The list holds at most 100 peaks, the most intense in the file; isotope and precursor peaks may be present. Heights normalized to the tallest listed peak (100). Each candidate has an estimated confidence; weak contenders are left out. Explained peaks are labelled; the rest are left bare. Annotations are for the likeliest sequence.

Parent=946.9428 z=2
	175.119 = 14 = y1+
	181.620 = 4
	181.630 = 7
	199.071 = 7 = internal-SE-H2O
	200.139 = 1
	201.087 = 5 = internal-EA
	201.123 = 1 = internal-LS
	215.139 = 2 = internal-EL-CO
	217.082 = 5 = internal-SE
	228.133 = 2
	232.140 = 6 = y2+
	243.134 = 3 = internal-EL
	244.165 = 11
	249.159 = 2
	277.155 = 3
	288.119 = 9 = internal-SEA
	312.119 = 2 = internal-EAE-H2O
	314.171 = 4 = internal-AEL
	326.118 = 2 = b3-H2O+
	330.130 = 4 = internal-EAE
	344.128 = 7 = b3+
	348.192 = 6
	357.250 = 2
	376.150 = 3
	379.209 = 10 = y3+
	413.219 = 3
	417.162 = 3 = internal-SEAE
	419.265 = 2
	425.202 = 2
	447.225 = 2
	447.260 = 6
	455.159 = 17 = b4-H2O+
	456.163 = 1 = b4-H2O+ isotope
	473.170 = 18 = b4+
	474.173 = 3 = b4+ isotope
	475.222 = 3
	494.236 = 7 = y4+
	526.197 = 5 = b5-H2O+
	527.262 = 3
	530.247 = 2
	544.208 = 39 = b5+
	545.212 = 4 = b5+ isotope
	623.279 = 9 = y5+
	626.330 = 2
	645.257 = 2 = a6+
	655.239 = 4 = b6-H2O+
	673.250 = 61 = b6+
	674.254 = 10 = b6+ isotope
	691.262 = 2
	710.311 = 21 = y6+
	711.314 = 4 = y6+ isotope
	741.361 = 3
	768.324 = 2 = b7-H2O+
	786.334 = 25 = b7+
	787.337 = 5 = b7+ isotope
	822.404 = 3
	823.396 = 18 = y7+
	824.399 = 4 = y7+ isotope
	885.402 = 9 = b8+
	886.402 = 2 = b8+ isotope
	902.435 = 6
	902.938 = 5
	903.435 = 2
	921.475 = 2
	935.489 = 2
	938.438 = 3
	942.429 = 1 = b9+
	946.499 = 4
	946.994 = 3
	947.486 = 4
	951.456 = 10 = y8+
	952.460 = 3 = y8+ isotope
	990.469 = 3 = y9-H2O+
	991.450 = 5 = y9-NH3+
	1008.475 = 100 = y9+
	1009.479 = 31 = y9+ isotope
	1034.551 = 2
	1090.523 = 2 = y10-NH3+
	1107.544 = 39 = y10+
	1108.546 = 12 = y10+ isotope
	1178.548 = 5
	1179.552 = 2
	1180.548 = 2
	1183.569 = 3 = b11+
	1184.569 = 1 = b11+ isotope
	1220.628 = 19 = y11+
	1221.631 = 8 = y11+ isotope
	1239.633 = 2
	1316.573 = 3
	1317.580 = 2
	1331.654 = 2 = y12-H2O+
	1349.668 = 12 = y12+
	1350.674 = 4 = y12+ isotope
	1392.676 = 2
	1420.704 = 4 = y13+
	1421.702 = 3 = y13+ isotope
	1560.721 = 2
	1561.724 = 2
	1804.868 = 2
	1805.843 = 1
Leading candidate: C[Pyro-carbamidomethyl]LSEAELVGQLSEDFGR (70%)
Measured neutral mass: 1891.871 Da

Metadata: The sample was sourced from Cricetulus griseus. Proteins were digested with trypsin. Instrument used: Orbitrap Eclipse. Fragmentation used: HCD.